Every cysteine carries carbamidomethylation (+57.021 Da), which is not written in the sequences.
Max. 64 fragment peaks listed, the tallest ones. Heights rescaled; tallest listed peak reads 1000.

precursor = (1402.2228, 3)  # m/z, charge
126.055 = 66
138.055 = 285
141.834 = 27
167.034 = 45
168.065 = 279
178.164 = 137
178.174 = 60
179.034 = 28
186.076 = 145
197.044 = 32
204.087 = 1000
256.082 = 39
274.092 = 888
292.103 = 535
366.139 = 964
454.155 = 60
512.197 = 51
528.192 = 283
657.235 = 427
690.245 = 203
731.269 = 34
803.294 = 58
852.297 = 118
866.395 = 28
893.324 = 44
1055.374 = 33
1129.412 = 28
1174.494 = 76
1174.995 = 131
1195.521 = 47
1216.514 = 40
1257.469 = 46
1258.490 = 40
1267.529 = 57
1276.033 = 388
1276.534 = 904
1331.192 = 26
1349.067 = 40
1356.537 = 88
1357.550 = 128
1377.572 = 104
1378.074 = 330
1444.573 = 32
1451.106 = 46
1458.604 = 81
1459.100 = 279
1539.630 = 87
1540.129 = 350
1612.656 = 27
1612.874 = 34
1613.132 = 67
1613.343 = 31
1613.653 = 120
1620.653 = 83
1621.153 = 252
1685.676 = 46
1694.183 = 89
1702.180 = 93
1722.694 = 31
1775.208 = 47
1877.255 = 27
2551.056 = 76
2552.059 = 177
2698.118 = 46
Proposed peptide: DEGDYFCELQVSGANPMSSN[+1856.6556]K
Estimated confidence: 0.90
Modifications: an N-glycan of composition HexNAc3Hex5Fuc1NeuAc1 on N20
Molecular formula: C168H262N30O90S2
Monoisotopic mass: 4203.6288 Da
Intensity explained: 76%
Bonds covered: 4 of 20
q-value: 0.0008
Species: Mus musculus
Precursor neutral mass: 4203.647 Da
Peaks accounted for:
| m/z | ion |
|---|---|
| 138.055 | HexNAc fragment |
| 168.065 | HexNAc-2H2O |
| 186.076 | HexNAc-H2O |
| 204.087 | HexNAc |
| 274.092 | NeuAc-H2O |
| 292.103 | NeuAc |
| 366.139 | HexHexNAc |
| 512.197 | HexHexNAcFuc |
| 528.192 | Hex2HexNAc |
| 657.235 | HexHexNAcNeuAc |
| 1129.412 | b9 |
| 1174.494 | Y0++ |
| 1174.995 | Y0++ iso1 |
| 1257.469 | b10 |
| 1276.033 | Y1++ |
| 1276.534 | Y1++ iso1 |
| 1349.067 | Y1+Fuc++ |
| 1356.537 | b11 |
| 1357.550 | b11 iso1 |
| 1377.572 | Y2++ |
| 1378.074 | Y2++ iso1 |
| 1458.604 | Y3++ |
| 1539.630 | Y4++ |
| 1620.653 | Y5++ |
| 1621.153 | Y5++ iso1 |
| 1685.676 | b15 |
| 2551.056 | Y1 |
| 2552.059 | Y1 iso1 |

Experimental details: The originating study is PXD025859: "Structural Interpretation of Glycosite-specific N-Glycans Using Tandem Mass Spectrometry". Conditions of this sample: organism: Mus musculus; material: brain; treatment: untreated; extract: C18 desalting, MAX then HILIC glycopeptide enrichment. Digestion was done with trypsin. Instrument used: Orbitrap Fusion Lumos. Fragmentation used: HCD.